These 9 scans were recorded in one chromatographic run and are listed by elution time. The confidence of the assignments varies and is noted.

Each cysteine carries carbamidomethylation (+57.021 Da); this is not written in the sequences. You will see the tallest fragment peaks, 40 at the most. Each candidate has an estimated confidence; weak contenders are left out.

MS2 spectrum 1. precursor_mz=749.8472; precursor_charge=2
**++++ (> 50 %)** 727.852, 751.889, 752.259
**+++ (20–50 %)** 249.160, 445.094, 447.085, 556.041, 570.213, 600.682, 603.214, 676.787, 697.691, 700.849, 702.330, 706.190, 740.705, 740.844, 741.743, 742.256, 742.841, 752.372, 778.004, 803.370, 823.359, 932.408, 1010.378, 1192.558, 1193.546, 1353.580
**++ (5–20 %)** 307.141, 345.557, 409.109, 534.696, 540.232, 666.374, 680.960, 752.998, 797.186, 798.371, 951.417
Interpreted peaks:
* 307.141 = y2
* 702.330 = b6
* 740.844 = precursor-H2O++
* 803.370 = b7
* 932.408 = b8
* 1192.558 = b10
Proposed sequence: RESPTMTEFLCK
Probability: 90%
PTMs: only the fixed ones
Molecular formula: C63H103N17O21S2
Calculated monoisotopic mass: 1497.6956 Da
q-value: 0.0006
Observed mass: 1497.680 Da

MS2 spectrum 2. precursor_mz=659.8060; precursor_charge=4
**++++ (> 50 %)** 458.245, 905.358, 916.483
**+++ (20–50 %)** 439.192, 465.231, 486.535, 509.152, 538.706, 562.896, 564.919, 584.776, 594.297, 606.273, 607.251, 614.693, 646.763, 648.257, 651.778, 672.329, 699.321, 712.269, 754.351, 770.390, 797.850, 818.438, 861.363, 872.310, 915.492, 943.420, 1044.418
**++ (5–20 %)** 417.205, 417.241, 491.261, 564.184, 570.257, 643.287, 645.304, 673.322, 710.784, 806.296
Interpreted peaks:
* 417.205 = b7-NH3++
* 439.192 = b4
* 458.245 = y8++
* 465.231 = b8-H2O++
* 607.251 = b5-H2O
* 672.329 = int PKDTMV
* 818.438 = y7
* 861.363 = b14++
* 915.492 = y8
Proposed sequence: ETAHWKPPPWNDM[Oxidation]DPPKDTMVK
Probability: 60%
Other possibilities: something unlisted, 40%
Observed mass: 2635.195 Da

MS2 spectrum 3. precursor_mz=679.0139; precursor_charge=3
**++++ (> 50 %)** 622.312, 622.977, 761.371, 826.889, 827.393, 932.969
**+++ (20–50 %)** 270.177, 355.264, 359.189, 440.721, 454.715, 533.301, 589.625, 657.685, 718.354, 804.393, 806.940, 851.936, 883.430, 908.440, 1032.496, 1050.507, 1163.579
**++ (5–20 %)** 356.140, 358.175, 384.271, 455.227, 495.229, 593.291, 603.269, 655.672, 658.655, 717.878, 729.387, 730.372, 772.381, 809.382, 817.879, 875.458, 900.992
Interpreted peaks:
* 270.177 = b3
* 359.189 = y3
* 603.269 = y5
* 622.312 = y17+++
* 657.685 = precursor-CH4SO+++
* 761.371 = y14++
* 817.879 = y15-H2O++
* 826.889 = y15++
* 827.393 = y15++ isotope
* 883.430 = y16++
* 932.969 = y17++
Proposed sequence: AVVLMSHLGRPDGVPM[Oxidation]PDK
Probability: 90%
PTMs: oxidation on M16
Molecular formula: C88H147N25O26S2
Calculated monoisotopic mass: 2034.0391 Da
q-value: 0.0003
Observed mass: 2034.020 Da

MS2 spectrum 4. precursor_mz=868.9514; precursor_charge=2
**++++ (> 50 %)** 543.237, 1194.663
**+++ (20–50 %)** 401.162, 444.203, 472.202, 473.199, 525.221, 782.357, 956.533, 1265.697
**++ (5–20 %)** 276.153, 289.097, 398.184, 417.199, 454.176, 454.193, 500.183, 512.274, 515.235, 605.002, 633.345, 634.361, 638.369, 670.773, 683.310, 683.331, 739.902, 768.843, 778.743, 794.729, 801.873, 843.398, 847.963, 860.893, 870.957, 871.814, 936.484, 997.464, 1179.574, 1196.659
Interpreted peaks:
* 401.162 = b4
* 444.203 = a5
* 454.193 = b5-H2O
* 472.202 = b5
* 525.221 = b6-H2O
* 543.237 = b6
* 633.345 = y13++
* 739.902 = y16++
* 782.357 = b9
* 1194.663 = y12
* 1265.697 = y13
Proposed sequence: EEAAAAPAAAPDDLALLK
Probability: 90%
PTMs: none
Molecular formula: C76H125N19O27
Calculated monoisotopic mass: 1735.8992 Da
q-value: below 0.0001
Observed mass: 1735.888 Da

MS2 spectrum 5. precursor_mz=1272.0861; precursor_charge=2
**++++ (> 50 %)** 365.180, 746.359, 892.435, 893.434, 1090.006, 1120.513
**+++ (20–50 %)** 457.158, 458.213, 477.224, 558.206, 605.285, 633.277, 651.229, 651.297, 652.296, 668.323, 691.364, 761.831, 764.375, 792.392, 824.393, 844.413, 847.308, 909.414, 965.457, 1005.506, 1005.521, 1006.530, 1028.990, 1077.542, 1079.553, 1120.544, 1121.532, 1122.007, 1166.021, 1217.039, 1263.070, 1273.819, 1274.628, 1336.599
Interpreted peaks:
* 365.180 = y3
* 633.277 = b6-H2O
* 651.297 = b6
* 746.359 = b7-H2O
* 764.375 = b7
* 892.435 = b9
* 893.434 = b9 isotope
* 1005.521 = b10
* 1120.544 = y11
* 1121.532 = y22++
* 1336.599 = y13
Proposed sequence: LTSGEYIGALAMSEPNSGSDVVSMK
Probability: 90%
PTMs: none
Molecular formula: C107H175N27O40S2
Calculated monoisotopic mass: 2542.1931 Da
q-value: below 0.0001
Observed mass: 2542.158 Da

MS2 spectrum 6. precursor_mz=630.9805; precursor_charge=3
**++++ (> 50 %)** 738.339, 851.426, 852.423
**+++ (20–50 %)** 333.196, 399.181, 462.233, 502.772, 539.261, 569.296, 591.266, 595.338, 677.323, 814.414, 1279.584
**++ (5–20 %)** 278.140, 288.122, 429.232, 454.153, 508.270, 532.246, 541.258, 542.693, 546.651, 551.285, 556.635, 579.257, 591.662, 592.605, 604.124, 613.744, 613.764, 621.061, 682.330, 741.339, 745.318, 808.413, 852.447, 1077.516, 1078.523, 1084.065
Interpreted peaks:
* 333.196 = y2
* 462.233 = y3
* 539.261 = y8++
* 591.266 = y4
* 595.338 = b6-H2O
* 738.339 = y5
* 814.414 = b8
* 851.426 = y6
* 1077.516 = y8
* 1078.523 = y8 isotope
Proposed sequence: IVADTLSNPELFEEWK
Probability: 90%
PTMs: none
Molecular formula: C87H131N19O28
Calculated monoisotopic mass: 1889.9411 Da
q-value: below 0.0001
Observed mass: 1889.920 Da

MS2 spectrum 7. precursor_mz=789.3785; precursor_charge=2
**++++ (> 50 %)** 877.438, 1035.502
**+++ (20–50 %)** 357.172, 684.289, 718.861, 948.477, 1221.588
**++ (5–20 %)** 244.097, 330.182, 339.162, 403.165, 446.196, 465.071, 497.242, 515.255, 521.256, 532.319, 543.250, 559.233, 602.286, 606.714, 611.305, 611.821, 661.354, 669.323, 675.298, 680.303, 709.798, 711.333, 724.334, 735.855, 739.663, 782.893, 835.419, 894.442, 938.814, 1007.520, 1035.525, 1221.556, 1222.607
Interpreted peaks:
* 244.097 = b2
* 339.162 = b3-H2O
* 357.172 = b3
* 515.255 = a4
* 532.319 = y4
* 543.250 = b4
* 602.286 = y10-H2O++
* 611.305 = y10++
* 661.354 = y5
* 684.289 = b6-NH3
* 877.438 = y7
* 948.477 = y8
* 1035.525 = y9
* 1221.588 = y10
Proposed sequence: ENIWSASEEMLLR
Probability: 99%
PTMs: none
Molecular formula: C68H108N18O23S
Calculated monoisotopic mass: 1576.7555 Da
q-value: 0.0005
Observed mass: 1576.742 Da

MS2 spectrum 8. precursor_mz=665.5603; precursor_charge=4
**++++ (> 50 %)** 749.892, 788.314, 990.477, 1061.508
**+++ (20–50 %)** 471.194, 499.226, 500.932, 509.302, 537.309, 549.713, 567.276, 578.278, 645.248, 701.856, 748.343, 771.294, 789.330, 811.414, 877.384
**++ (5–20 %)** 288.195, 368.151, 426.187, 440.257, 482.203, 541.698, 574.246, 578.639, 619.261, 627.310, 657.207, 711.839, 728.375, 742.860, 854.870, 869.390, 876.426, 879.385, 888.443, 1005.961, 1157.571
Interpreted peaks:
* 471.194 = int VNCP
* 499.226 = int CPLQ
* 509.302 = int PLQVA
* 748.343 = y5
* 749.892 = y12++
* 771.294 = b7-NH3
* 788.314 = b7
* 869.390 = b8-H2O
* 877.384 = y6
* 990.477 = y7
* 1061.508 = y8
Proposed sequence: LECAANEVNCPLQVALECLYHR
Probability: 90%
PTMs: only the fixed ones
Molecular formula: C112H179N33O36S3
Calculated monoisotopic mass: 2658.2353 Da
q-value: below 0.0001
Observed mass: 2658.212 Da

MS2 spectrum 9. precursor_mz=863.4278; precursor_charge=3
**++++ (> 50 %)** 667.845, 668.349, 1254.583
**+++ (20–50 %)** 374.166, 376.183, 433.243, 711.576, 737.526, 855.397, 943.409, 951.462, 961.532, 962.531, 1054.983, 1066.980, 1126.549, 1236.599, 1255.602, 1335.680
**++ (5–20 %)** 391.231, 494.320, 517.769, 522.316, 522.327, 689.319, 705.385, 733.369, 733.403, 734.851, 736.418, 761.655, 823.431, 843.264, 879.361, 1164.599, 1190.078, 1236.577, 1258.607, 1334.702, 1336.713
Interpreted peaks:
* 376.183 = int FDL
* 391.231 = b4-H2O
* 522.327 = b5
* 667.845 = y11++
* 668.349 = y11++ isotope
* 961.532 = y8
* 1236.599 = b11-H2O
* 1254.583 = b11
* 1334.702 = y11
Proposed sequence: LPPTLNLDCTEPEFDLNYVPLK
Probability: 60%
Other possibilities: something unlisted, 40%
Observed mass: 2587.262 Da

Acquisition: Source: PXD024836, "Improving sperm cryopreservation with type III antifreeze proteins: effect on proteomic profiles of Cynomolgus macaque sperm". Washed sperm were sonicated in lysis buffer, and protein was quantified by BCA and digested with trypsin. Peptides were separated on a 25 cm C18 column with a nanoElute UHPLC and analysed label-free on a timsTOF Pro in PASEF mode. Sample conditions: organism: Macaca fascicularis; material: sperm. Digestion protease: trypsin. The instrument in this experiment was timsTOF Pro.